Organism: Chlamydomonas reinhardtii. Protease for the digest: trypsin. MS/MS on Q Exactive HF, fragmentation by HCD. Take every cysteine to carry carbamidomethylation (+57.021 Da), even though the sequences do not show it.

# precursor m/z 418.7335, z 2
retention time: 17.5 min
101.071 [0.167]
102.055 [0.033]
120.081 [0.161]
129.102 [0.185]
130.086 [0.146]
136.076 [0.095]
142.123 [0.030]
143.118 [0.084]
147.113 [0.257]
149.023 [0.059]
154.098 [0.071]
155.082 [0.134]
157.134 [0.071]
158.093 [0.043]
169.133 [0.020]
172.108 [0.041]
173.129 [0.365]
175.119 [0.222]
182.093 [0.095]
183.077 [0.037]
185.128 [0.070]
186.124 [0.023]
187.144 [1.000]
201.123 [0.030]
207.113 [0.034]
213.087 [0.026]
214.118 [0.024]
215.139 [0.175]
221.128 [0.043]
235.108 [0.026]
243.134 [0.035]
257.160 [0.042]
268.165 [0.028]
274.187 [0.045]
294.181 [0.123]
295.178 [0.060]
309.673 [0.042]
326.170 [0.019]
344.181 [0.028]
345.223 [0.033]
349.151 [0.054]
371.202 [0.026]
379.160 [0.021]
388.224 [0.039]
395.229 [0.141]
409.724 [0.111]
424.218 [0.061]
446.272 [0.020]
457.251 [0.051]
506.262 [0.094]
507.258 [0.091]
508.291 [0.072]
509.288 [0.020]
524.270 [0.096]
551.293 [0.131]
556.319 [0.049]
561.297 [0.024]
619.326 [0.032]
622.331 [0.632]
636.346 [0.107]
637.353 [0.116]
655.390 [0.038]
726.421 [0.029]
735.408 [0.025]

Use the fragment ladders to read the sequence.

Precursor: m/z 418.7335; charge: 2+; neutral mass: 835.452 Da.

y ions, from the C-terminus, starting at water plus a proton (19.018):
y1 175.119: +156.101 = R
y2 274.187: +99.068 = V
y4 551.293: +277.106 = maybe N + Y; order not shown
y5 622.331: +71.038 = A
y6 735.408: +113.077 = L/I
Last y -> MH+ (whole peptide): 101.05 = T

Result: TLA<gap 277.106>VR, incomplete where a mass is shown. L is written for L/I.

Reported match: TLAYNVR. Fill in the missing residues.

277.106: YN, 277.106 by calculation
Calculated mass 835.455 Da; observed 835.452 Da.

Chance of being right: 90%
Peak identities: 175.12 y1; 274.19 y2; 551.29 y4; 622.33 y5; 735.41 y6; 215.14 b2; 158.09 y1-NH3; 257.16 y2-NH3; 371.20 y3-NH3; 268.17 b3-H2O; 187.14 a2; 157.13 internal LA-CO; 185.13 internal LA; 186.12 internal NV-CO; 207.11 internal AY-CO; 214.12 internal NV; 235.11 internal AY; 349.15 internal AYN; 136.08 imm Y